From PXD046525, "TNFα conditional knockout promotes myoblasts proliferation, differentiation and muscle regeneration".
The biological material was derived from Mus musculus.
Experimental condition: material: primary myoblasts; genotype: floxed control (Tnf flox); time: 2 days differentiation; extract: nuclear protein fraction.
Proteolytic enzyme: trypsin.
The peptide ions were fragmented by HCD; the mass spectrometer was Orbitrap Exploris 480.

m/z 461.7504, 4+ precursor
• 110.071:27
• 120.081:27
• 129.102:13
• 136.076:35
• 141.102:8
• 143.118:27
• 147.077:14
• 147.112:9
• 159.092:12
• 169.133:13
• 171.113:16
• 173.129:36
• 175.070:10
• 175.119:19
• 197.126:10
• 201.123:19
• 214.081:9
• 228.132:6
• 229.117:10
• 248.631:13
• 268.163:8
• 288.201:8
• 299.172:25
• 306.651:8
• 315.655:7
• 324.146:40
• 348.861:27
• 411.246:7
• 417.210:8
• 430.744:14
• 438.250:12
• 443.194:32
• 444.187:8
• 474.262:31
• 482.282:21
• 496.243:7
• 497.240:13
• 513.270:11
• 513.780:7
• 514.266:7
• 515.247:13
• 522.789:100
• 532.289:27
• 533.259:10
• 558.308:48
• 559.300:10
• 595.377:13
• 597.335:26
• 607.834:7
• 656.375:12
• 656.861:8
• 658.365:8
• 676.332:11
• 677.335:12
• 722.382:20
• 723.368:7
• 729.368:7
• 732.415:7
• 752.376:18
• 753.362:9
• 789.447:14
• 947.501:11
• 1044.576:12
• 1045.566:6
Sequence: SSGLSTPVAPSAGHLAHVR, probability 99%
Modified residues: none
Intensity explained: 55%
Bonds covered: 13 of 18
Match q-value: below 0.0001
Species: Mus musculus
Precursor neutral mass: 1842.972 Da
Labelled peaks: 110.071 [H immonium]; 143.118 [int. GL-CO]; 147.077 [a2]; 169.133 [int. PV-CO]; 171.113 [int. GL]; 173.129 [int. LS-CO]; 175.070 [b2]; 175.119 [y1]; 197.126 [int. PV]; 201.123 [int. LS]; 214.081 [b3-H2O]; 268.163 [int. PVA]; 348.861 [y10 3+]; 411.246 [y3]; 430.744 [y8 2+]; 474.262 [y9 2+]; 482.282 [y4]; 513.780 [y10-H2O 2+]; 514.266 [y10-NH3 2+]; 515.247 [b6-H2O]; 522.789 [y10 2+]; 533.259 [b6]; 558.308 [y11 2+]; 595.377 [y5]; 607.834 [y12 2+]; 656.375 [y13 2+]; 729.368 [b8]; 732.415 [y6]; 789.447 [y7]; 947.501 [y9]; 1044.576 [y10]